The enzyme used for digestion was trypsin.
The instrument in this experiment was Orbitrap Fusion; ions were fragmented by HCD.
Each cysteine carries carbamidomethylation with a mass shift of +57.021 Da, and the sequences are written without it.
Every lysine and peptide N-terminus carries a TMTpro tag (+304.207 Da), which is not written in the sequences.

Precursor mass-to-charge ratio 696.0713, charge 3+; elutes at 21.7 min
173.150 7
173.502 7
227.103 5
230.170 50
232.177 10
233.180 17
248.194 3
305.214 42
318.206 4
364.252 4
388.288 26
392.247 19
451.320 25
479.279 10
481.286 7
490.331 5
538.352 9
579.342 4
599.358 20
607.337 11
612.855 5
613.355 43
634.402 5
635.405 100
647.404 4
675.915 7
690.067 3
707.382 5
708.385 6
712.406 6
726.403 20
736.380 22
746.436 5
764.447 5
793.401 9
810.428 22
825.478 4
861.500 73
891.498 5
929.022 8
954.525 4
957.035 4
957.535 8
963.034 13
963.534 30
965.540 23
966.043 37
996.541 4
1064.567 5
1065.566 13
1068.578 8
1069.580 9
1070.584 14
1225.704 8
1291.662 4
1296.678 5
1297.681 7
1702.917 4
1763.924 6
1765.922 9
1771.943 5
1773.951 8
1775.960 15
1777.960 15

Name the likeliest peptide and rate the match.
SSQEGKPEPSK
Assignment confidence: 0.99

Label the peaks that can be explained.
mz,ion
451.320,y1 +K
538.352,y2 +S
635.405,y3 +P
318.206,y3++
764.447,y4 +E
861.500,y5 +P
647.404,y6++ +K
675.915,y7++ +G
392.247,b1 +S
479.279,b2 +S
607.337,b3 +Q
736.380,b4 +E
793.401,b5 +G
1225.704,b6 +K
613.355,b6++
726.403,b8++ +PE
746.436,y4-H2O
364.252,a1
579.342,a3
708.385,a4
690.067,prec-H2O+++
227.103,internal PE
490.331,internal GK
305.214,tag ion

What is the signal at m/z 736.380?
The peak at m/z 736.380 is the ion b4, which here means the first 4 residues (SSQE), charge 1+.

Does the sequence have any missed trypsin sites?
Count: 0.

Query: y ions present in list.
y1, y2, y3, y4, y5, y6 and y7.